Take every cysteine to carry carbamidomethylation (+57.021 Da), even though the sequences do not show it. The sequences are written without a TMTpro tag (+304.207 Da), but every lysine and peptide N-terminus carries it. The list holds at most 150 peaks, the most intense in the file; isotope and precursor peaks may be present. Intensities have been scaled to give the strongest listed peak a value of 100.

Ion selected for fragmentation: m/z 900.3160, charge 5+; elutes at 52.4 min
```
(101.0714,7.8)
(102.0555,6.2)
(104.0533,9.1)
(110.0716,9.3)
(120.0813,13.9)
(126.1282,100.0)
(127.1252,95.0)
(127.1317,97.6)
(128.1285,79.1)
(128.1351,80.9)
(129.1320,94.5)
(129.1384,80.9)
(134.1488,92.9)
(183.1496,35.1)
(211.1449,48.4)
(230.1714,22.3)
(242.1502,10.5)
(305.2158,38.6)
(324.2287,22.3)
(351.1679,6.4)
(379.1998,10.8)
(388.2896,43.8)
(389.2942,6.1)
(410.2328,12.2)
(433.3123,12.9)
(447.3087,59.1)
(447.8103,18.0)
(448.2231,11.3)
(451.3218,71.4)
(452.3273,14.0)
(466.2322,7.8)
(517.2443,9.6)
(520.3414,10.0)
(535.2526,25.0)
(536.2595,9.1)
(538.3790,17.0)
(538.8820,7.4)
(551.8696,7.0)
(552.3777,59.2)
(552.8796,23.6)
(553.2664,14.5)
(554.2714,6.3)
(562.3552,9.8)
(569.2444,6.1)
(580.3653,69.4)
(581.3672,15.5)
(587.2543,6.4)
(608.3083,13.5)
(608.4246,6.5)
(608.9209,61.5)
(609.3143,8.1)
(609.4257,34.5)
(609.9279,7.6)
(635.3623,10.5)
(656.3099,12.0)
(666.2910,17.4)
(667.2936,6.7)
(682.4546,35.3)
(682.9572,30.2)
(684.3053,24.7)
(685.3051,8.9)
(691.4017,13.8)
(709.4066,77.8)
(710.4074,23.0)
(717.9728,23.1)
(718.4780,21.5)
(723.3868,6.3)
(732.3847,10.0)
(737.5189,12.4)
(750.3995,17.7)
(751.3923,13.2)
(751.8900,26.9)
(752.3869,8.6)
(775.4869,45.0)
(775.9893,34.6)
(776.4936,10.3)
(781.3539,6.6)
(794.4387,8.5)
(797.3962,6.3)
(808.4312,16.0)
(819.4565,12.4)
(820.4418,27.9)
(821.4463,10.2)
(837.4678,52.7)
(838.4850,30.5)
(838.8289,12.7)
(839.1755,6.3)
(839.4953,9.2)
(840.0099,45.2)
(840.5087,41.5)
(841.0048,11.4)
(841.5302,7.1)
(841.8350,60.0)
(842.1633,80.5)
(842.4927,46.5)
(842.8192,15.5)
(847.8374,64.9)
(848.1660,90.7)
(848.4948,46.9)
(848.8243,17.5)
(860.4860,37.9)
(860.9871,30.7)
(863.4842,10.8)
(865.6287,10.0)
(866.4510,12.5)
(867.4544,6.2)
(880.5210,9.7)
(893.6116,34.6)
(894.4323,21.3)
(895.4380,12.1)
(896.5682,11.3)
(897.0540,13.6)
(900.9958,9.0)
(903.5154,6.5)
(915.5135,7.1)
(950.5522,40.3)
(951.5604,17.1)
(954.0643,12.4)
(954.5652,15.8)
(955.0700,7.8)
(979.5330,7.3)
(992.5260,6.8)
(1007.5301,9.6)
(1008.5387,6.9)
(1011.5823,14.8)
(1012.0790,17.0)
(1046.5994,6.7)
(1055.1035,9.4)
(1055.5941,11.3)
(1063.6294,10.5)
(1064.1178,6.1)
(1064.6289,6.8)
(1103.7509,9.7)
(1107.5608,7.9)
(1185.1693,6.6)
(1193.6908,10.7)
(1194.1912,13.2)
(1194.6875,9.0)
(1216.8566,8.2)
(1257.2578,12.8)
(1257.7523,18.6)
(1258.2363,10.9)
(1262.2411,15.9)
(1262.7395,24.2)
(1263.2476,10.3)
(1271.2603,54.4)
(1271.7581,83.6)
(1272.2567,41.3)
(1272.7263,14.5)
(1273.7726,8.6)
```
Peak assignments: 451.3218 is y1; 580.3653 is y2; 709.4066 is y3; 837.4678 is y4; 950.5522 is y5; 1063.6294 is y6; 1273.7726 is y8; 737.5189 is b1; 893.6116 is b3; 447.3087 is b3++; 1103.7509 is b5; 552.3777 is b5++; 608.9209 is b6++; 682.4546 is b7++; 717.9728 is b8++; 775.4869 is b9++; 840.0099 is b10++; 954.0643 is b12++; 1011.5823 is b13++; 1055.1035 is b14++; 847.8374 is b15+++; 433.3123 is y1-H2O; 562.3552 is y2-H2O; 691.4017 is y3-H2O; 819.4565 is y4-H2O; 820.4418 is y4-NH3; 410.2328 is y4-H2O++; 1262.2411 is b15-H2O++; 183.1496 is int(PI-CO); 211.1449 is int(PI); 242.1502 is int(LQ); 324.2287 is int(PII); 379.1998 is int(PPPS); 466.2322 is int(PPPSS); 520.3414 is int(SK); 553.2664 is int(PPPSSS); 587.2543 is int(PPSSSM); 750.3995 is int(DDSK); 101.0714 is immonium Q; 102.0555 is immonium E; 104.0533 is immonium M; 120.0813 is immonium F; 305.2158 is tag ion; 126.1282 is reporter; 127.1252 is reporter; 127.1317 is reporter; 128.1285 is reporter; 128.1351 is reporter; 129.1320 is reporter; 129.1384 is reporter; 134.1488 is reporter; 447.8103 is b3++ isotope; 452.3273 is y1 isotope; 552.8796 is b5++ isotope; 554.2714 is int(PPPSSS) isotope; 581.3672 is y2 isotope; 609.4257 is b6++ isotope; 609.9279 is b6++ 2nd isotope; 682.9572 is b7++ isotope; 710.4074 is y3 isotope; 718.4780 is b8++ isotope; 775.9893 is b9++ isotope; 776.4936 is b9++ 2nd isotope; 821.4463 is y4-NH3 isotope; 840.5087 is b10++ isotope; 841.0048 is b10++ 2nd isotope; 848.1660 is b15+++ isotope; 848.4948 is b15+++ 2nd isotope; 848.8243 is b15+++ 3rd isotope; 951.5604 is y5 isotope; 954.5652 is b12++ isotope; 955.0700 is b12++ 2nd isotope; 1012.0790 is b13++ isotope; 1064.6289 is y6 isotope; 1262.7395 is b15-H2O++ isotope; 1263.2476 is b15-H2O++ 2nd isotope
Best match: KGVPIIFADELDDSKPPPSSSMPLILQEEK (99%)
Modifications: only the fixed ones
Formula: C179[13C]28H338N38[15N]8O60S
Calculated mass: 4496.5234 Da
Backbone bonds with an ion: 19 of 29
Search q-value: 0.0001
Precursor neutral mass: 4496.544 Da
Order not shown by the fragments: G2-V3, P4-I5, L11-D12, P16-M22, P23-L24

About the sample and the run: The sample was sourced from Mus musculus. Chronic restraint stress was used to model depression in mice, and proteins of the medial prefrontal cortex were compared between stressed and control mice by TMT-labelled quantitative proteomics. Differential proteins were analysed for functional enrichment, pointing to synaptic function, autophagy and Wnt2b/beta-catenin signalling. Experimental condition: material: medial prefrontal cortex. The proteins underwent trypsin digestion. For these measurements the instrument was Orbitrap Fusion Lumos.